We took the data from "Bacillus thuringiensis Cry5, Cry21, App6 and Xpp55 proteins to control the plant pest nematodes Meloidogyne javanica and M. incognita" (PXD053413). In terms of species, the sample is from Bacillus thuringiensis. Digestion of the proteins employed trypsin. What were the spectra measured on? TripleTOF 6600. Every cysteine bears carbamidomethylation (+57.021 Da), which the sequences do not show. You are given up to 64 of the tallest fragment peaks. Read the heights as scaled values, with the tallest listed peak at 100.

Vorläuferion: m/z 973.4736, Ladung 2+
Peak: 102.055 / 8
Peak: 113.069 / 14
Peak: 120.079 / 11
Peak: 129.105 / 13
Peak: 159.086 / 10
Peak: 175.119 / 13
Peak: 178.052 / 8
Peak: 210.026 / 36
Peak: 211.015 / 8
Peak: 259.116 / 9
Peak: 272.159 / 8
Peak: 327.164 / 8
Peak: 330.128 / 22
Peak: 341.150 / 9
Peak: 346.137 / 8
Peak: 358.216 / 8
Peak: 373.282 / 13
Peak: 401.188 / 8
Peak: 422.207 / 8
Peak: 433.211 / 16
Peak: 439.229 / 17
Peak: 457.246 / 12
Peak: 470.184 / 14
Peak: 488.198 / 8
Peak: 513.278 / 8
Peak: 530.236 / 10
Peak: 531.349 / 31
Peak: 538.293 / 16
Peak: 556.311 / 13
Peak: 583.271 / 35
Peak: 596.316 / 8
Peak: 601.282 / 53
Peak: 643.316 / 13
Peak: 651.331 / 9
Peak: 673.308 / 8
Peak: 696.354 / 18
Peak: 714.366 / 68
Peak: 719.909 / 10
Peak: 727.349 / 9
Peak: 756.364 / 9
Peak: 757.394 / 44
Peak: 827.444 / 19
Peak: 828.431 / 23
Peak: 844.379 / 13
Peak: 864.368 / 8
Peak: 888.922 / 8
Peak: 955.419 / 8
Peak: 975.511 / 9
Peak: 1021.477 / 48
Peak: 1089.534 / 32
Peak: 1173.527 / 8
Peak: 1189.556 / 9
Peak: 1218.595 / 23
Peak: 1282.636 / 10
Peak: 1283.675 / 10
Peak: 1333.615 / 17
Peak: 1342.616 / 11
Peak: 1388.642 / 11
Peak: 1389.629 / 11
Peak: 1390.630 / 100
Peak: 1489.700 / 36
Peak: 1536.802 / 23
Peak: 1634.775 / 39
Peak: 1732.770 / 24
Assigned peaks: y1 +R 175.12; y4 +GSN 433.21; y7 +PNL 757.39; y8 +A 828.43; y9 +F 975.51; y11 +GG 1089.53; y12 +E 1218.60; y13 +D 1333.62; y14 +G 1390.63; y15 +V 1489.70; b5 457.25; b6 +V 556.31; b13 1189.56; y6-17 643.32; y12-17^2 601.28; b5-18 439.23; b6-18 538.29; b7-17 596.32; int TAV 272.16; imm E 102.06; imm F 120.08
Sequence: GLNTAVGDEGGFAPNLGSNR (confidence 99%)
Modified residues: none; Monoisotopic mass: 1944.9290 Da; Intensity explained: 42%; Bonds covered: 10 of 19; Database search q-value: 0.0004; Residues the ladder does not order: G1-A5, P14-L16, G17-N19